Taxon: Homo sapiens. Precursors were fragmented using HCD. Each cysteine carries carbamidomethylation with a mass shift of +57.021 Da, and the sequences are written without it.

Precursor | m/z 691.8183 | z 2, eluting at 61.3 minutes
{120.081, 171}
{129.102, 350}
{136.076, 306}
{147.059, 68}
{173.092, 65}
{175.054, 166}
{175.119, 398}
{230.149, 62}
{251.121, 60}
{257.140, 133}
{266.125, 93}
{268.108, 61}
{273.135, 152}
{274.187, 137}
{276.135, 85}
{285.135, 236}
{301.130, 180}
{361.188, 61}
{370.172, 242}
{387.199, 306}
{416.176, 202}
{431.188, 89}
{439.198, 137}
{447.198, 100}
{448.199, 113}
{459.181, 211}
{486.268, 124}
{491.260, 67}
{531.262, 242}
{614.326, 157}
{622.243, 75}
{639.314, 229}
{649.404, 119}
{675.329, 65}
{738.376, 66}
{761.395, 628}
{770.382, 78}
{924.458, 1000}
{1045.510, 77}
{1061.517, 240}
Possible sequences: {"[+43.0058]-MFHYFQVPDR": "99%"}
Mods: carbamylation on the N-terminus
Bonds covered: 8 of 9
Organism: Homo sapiens
Stretches of unproven order: P8-D9
Assignments: 120.081 imm F; 136.076 imm Y; 147.059 a1; 175.054 b1; 175.119 y1; 257.140 internal FH-CO; 273.135 internal HY-CO; 276.135 internal FQ; 285.135 internal FH; 301.130 internal HY; 370.172 y3-NH3; 387.199 y3; 431.188 a3; 439.198 internal YFQ; 448.199 internal FHY; 459.181 b3; 486.268 y4; 531.262 y8++; 614.326 y5; 622.243 b4; 761.395 y6; 924.458 y7; 1061.517 y8